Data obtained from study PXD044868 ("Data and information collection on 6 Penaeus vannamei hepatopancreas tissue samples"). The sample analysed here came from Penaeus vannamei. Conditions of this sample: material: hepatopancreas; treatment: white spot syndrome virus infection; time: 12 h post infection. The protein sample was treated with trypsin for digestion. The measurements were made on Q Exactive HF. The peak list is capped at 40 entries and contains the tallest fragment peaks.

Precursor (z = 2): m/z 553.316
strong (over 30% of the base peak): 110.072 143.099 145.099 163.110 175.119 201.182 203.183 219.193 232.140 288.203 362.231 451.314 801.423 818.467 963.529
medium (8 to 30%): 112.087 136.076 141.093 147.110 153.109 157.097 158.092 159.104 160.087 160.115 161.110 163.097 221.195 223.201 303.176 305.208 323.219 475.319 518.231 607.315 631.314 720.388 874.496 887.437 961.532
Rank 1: [+304.2054]-GIIGNDGR, near certain
Elemental formula: C39[13C]7H80N15[15N]O15
Matched intensity: 22%
Bond coverage: 5 of 7
Protein match: Clu domain-containing protein (C7M84_025309, A0A3R7MN88)
Protein's organism: Penaeus vannamei
Neutral mass: 1104.617 Da
Labelled peaks: {"y1": 175.119, "y2": 232.140, "y5": 518.231, "y6": 631.314, "b1": 362.231, "b2": 475.319, "b6": 874.496, "y1-17": 158.092, "R-17 immonium": 112.087}